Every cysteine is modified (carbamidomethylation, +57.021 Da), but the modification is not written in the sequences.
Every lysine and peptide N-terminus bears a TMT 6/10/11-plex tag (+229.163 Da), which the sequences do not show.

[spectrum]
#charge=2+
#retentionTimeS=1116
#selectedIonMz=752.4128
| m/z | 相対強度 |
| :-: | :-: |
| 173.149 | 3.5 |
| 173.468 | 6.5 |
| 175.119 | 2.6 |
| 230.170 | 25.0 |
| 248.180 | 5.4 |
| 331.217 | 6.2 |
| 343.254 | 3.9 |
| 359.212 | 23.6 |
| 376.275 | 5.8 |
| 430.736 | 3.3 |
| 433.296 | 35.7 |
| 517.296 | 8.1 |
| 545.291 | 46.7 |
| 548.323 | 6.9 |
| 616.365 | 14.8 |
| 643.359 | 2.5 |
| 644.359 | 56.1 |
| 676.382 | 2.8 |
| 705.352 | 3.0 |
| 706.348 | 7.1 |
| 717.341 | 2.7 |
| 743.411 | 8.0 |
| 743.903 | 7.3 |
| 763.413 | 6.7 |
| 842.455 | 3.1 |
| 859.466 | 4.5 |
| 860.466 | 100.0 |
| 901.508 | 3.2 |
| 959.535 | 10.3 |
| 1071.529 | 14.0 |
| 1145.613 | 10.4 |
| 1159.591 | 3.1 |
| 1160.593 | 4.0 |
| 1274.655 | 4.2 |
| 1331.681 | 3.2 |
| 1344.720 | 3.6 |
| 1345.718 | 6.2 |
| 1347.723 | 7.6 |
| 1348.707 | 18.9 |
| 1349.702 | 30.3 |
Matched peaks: [(230.170, "tag ion"), (331.217, "a1"), (359.212, "b1"), (376.275, "y1"), (430.736, "y6²⁺"), (433.296, "y2"), (517.296, "a2"), (545.291, "b2"), (548.323, "y3"), (616.365, "a3"), (644.359, "b3"), (676.382, "y4"), (743.411, "precursor-H2O²⁺"), (743.903, "precursor-NH3²⁺"), (763.413, "y5"), (842.455, "y6-H2O"), (860.466, "y6"), (959.535, "y7"), (1071.529, "b7"), (1145.613, "y8")]
Top hit: EWVPSQDGK (99%)
PTMs: only the fixed ones | Calculated monoisotopic mass: 1502.8135 Da | Error: -1.6 ppm | Share of listed intensity explained: 76% | Bond coverage: 8 of 8 | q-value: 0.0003 | From protein: Isoamyl alcohol oxidase-like protein (CTHT_0064240, G0SEM1) | Protein positions: 615-623 | Organism: Chaetomium thermophilum | Neutral mass: 1502.811 Da

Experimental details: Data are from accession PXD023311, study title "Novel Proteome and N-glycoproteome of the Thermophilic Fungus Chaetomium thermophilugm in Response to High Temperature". The sample material stems from Thermochaetoides thermophila. Experimental condition: strain: CGMCC 3.17990; material: mycelium; medium: CCM medium; time: 3 days growth; temperature: 30, 50 and 55 °C mixed in one TMT set; fraction: 13. Proteins were subjected to digestion with trypsin. Precursors were fragmented using HCD; instrument: Q Exactive Plus.